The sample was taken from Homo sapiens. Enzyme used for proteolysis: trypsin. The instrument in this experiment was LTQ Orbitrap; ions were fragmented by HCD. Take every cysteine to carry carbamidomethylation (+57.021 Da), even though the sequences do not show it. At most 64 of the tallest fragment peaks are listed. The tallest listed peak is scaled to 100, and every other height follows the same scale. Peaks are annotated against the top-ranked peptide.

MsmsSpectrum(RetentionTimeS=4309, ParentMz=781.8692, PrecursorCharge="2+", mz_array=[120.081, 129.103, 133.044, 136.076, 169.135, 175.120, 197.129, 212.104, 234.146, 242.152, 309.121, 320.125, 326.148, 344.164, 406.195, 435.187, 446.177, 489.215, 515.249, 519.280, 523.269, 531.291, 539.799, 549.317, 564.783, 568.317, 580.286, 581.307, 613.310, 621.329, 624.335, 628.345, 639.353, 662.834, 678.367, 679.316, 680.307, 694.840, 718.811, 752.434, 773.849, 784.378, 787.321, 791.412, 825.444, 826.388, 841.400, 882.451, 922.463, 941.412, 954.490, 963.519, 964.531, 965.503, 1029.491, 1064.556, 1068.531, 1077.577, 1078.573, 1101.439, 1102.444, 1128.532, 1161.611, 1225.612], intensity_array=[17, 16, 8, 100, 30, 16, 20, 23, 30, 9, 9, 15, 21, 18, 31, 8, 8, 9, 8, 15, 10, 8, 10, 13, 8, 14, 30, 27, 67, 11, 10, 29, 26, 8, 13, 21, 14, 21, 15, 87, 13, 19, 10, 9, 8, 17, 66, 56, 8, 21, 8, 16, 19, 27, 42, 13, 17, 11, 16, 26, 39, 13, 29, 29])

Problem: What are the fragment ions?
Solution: 175.120 (y1), 549.317 (y4), 678.367 (y5), 882.451 (y7), 1029.491 (y8), 515.249 (y8^2), 564.783 (y9^2), 1225.612 (y10), 613.310 (y10^2), 694.840 (y11^2), 435.187 (b4), 1064.556 (y9-CH4SO), 1161.611 (y10-CH4SO), 581.307 (y10-CH4SO^2), 320.125 (b3-H2O), 344.164 (internal-PVM[Oxidation]), 120.081 (imm(F)), 136.076 (imm(Y))

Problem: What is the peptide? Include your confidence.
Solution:
  SSYPVM[Oxidation]GFEFQVR, probability 0.99
Further peaks fit a co-eluting peptide: KGPDGLALPNNYCDFCLGDSK, 3+, precursor 781.03. Ions: 234.146 (y2), 406.195 (y4), 519.280 (y5), 639.353 (b7), 679.316 (y6), 752.434 (b8), 941.412 (y8), 1077.577 (b11), 1101.439 (y9)